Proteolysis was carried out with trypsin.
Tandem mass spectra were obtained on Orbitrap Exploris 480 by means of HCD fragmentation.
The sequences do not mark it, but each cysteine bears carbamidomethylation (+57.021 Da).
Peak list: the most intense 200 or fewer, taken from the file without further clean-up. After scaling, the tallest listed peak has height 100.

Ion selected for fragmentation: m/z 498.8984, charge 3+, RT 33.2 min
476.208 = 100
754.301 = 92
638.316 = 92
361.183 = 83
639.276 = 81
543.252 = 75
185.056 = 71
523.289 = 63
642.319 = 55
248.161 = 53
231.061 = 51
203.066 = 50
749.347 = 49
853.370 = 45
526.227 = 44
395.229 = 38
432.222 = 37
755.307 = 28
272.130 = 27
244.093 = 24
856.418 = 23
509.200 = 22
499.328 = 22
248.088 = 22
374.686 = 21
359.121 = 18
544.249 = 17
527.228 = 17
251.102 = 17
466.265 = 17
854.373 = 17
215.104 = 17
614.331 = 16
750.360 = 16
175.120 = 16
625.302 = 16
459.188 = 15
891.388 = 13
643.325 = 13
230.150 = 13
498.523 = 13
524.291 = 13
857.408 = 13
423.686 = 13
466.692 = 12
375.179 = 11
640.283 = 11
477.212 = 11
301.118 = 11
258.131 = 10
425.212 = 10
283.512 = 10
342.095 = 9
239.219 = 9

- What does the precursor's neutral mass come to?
  The calculation (m/z − 1.00728) × 3 returns 1493.673 Da.

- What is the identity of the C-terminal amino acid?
  Arginine, symbol R.

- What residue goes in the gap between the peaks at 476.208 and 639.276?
  The gap amounts to 163.068; the matching residue is tyrosine (Y) at residue mass 163.063.

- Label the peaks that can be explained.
  * 175.12 = y1
* 215.10 = int(VD)
* 272.13 = b5^2
* 361.18 = y3
* 459.19 = y4-NH3
* 476.21 = y4
* 477.21 = y4+i
* 526.23 = b5-NH3
* 527.23 = b5-NH3+i
* 543.25 = b5
* 639.28 = y5
* 640.28 = y5+i
* 642.32 = b6
* 643.33 = b6+i
* 754.30 = y6
* 755.31 = y6+i
* 853.37 = y7
* 854.37 = y7+i
* 856.42 = b8

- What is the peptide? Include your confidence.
  KGDNQVVDYN[Deamidated]GER [almost certain]

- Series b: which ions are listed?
  b5, b6 and b8.

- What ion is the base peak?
  The signal at m/z 476.208 corresponds to y4, namely the last 4 residues (NGER), charge 1+.